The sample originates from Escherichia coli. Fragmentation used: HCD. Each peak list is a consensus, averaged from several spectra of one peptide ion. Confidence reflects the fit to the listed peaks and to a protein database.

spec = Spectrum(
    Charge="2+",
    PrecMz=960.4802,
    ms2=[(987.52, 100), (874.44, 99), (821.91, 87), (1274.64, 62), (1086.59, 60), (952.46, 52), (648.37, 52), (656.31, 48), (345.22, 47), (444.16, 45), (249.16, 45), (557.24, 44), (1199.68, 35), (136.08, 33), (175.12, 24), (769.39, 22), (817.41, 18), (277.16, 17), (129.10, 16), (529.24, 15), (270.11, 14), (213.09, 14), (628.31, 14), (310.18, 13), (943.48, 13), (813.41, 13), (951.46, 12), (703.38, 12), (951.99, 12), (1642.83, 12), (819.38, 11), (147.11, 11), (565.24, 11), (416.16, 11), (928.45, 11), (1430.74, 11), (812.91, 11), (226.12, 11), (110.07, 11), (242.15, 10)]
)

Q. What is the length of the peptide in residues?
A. It contains 18 residues.

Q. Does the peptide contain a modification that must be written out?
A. Yes, list carboxylation on M6.

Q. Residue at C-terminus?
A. R, that is, arginine.

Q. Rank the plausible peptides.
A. YLPDGM[Carboxy]LVLGNTAADGIR
Confidence: almost certain
Next best: none

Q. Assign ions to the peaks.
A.
136.08  imm. Y
175.12  y1
213.09  internal PD
249.16  a2
270.11  internal PDG
277.16  b2
345.22  y3
703.38  y7
813.41  y16-18^2
817.41  y8
874.44  y9
987.52  y10
1086.59  y11
1199.68  y12

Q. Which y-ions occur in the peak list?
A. y1, y3, y7, y8, y9, y10, y11 and y12.

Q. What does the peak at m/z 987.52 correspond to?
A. The peak at m/z 987.52 belongs to y10, i.e. the last 10 residues (LGNTAADGIR), charge 1+.

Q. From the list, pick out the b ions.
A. b2.